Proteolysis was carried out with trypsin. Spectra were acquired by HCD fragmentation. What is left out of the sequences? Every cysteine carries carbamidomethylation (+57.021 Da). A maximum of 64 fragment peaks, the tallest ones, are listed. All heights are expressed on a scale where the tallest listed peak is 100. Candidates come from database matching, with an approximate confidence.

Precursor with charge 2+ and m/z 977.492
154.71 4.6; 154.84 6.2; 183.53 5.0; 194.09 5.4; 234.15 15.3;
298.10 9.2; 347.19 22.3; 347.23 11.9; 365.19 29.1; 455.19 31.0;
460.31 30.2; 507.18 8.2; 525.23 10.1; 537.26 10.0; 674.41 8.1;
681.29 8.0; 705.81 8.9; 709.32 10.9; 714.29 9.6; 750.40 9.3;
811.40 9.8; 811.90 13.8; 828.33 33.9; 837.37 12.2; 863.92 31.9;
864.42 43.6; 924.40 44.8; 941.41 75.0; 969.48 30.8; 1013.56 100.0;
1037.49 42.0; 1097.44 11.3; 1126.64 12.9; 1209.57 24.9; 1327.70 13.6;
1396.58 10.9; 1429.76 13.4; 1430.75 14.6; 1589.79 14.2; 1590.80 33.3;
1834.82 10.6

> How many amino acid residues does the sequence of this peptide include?
A total of 17 residues.

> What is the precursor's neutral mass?
The calculation (m/z − 1.00728) × 2 returns 1952.969 Da.

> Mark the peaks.
234.15 -> y(2), 298.10 -> HC internal, 347.19 -> b(3)-H2O, 347.23 -> y(3), 365.19 -> b(3), 455.19 -> PQND internal, 460.31 -> y(4), 525.23 -> b(4), 674.41 -> y(6), 681.29 -> b(6)-H2O, 828.33 -> b(7), 863.92 -> y(15)++, 864.42 -> y(15)++ isotope, 941.41 -> b(8), 1013.56 -> y(9), 1126.64 -> y(10), 1429.76 -> y(13), 1589.79 -> y(14)

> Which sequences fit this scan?
NLHCSSELPQNDVLLSK (prob. 99%)

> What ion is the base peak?
The ion observed at m/z 1013.56 is y(9). It represents the last 9 residues (PQNDVLLSK), charge 1+.

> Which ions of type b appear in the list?
b3, b4, b7 and b8.